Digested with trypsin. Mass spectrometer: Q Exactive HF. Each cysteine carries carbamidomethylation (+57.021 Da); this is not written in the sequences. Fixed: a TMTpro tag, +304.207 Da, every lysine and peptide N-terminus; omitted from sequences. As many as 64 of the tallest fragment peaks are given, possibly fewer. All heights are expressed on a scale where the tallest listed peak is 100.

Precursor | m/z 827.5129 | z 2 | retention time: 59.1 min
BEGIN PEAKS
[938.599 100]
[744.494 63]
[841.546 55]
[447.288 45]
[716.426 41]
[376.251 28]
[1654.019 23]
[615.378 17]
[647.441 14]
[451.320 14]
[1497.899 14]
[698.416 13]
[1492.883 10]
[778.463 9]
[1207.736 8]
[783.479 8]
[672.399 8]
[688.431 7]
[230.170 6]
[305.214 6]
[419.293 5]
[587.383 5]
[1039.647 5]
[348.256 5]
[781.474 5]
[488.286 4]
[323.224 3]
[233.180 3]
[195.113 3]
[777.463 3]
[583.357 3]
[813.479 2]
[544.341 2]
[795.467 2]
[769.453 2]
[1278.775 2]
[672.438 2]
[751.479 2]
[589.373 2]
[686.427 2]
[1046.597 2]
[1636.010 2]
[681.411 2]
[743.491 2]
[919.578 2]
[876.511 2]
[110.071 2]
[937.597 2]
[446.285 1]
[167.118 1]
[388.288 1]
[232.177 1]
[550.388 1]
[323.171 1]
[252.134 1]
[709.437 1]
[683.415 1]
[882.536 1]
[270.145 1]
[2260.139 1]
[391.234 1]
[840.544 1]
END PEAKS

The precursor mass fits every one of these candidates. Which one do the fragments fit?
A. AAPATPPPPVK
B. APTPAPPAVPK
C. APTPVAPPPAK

Candidate A: AAPATPPPPVK.

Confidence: firm, 99%
Peak assignments: y6 at 938.599 | y4 at 744.494 | y5 at 841.546 | b2 at 447.288 | b5 at 716.426 | b1 at 376.251 | parent at 1654.019 | b4 at 615.378 | y3 at 647.441 | y1 at 451.320 | b5-H2O at 698.416 | y9 at 1207.736 | a5 at 688.431 | whole tag at 305.214 | a2 at 419.293 | a4 at 587.383 | y7 at 1039.647 | a1 at 348.256 | internal PPPPV at 488.286 | internal PP at 195.113 | b6 at 813.479 | b3 at 544.341 | b6-H2O at 795.467 | y10 at 1278.775 | internal PP-CO at 167.118 | y2 at 550.388 | internal PAT-H2O at 252.134 | internal PAT at 270.145 | internal PPPV at 391.234